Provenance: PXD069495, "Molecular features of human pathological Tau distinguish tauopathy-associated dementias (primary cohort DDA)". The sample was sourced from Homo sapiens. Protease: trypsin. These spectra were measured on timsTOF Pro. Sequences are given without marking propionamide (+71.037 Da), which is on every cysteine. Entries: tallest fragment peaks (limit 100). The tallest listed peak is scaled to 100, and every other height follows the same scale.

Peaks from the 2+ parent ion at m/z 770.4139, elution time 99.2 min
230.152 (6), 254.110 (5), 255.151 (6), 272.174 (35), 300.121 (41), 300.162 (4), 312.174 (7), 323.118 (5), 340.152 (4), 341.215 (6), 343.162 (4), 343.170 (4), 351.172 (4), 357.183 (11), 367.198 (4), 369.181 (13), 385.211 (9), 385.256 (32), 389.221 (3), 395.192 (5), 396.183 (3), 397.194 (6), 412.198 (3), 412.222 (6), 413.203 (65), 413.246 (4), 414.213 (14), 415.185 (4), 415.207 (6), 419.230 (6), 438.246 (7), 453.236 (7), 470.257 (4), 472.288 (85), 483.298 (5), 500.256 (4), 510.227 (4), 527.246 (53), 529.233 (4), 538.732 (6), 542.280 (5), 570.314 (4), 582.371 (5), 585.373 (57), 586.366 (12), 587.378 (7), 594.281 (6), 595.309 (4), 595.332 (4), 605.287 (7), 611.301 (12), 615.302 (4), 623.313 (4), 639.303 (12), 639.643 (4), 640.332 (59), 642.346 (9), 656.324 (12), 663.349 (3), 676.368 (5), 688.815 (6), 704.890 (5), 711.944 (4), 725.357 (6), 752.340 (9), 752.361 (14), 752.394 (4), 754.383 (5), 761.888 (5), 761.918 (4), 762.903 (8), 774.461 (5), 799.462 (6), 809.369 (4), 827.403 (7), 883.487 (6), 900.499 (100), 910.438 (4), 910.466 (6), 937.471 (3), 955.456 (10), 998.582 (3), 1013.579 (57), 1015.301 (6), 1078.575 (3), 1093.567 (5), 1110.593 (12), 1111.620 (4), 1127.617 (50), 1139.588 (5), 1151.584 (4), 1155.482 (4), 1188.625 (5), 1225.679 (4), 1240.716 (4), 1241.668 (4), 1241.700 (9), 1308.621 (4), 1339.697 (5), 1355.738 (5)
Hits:
  (ac)-AADLNLEWISLPR (0.99)
PTMs: acetylation on the N-terminus
Formula: C70H110N18O21
Calculated mass: 1538.8093 Da
Mass error: +2.6 ppm
Bond coverage: 9 of 12
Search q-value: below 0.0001
Protein: Pleckstrin homology domain-containing family A member 5 (PLEKHA5, Q9HAU0)
Species: Homo sapiens
Stretches of unproven order: A1-A2, E7-W8, P12-R13
Annotation: y7 900.499; y4 472.288; b4 413.203; b6 640.332; y8 1013.579; y5 585.373; b5 527.246; y9 1127.617; b3 300.121; y2 272.174; y3 385.256; y9-NH3 1110.593; b8 955.456; b7-NH3 752.340; a4 385.211; b4-H2O 395.192; y11 1355.738; y12-H2O++ 704.890; y10 1240.716; internal DLN 343.162; b6-NH3 623.313; b5-NH3 510.227